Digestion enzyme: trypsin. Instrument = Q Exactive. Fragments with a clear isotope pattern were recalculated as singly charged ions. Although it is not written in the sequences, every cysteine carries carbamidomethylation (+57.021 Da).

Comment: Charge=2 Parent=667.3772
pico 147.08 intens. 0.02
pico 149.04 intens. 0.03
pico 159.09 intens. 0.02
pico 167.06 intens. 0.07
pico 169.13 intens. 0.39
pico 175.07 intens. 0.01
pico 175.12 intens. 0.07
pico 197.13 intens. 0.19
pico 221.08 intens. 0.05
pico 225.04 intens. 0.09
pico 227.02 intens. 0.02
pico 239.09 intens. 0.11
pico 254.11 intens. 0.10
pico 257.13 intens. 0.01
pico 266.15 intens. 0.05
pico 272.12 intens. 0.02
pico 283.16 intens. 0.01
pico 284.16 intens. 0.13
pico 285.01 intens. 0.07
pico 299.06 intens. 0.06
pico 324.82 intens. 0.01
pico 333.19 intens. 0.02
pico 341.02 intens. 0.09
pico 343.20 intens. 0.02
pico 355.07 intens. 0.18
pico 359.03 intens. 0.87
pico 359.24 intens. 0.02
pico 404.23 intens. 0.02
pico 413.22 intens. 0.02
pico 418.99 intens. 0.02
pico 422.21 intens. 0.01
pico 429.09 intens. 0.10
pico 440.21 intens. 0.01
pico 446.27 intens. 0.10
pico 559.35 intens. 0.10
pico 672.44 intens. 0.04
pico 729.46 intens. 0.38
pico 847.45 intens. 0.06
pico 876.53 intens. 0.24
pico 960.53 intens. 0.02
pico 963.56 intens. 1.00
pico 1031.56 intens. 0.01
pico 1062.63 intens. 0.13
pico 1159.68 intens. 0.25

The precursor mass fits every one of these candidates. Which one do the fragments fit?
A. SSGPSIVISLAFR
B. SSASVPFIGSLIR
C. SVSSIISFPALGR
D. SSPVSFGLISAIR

(D)

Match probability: 0.99
Labelled peaks: 963.56 = y(9) | 169.13 = internal PV-CO | 729.46 = y(7) | 1159.68 = y(11) | 876.53 = y(8) | 197.13 = internal PV | 1062.63 = y(10) | 284.16 = internal SPV | 254.11 = b(3)-H2O | 446.27 = y(4) | 559.35 = y(5) | 175.12 = y(1) | 266.15 = internal SPV-H2O | 672.44 = y(6) | 359.24 = y(3) | 147.08 = a(2) | 272.12 = b(3) | 440.21 = b(5)-H2O | 175.07 = b(2)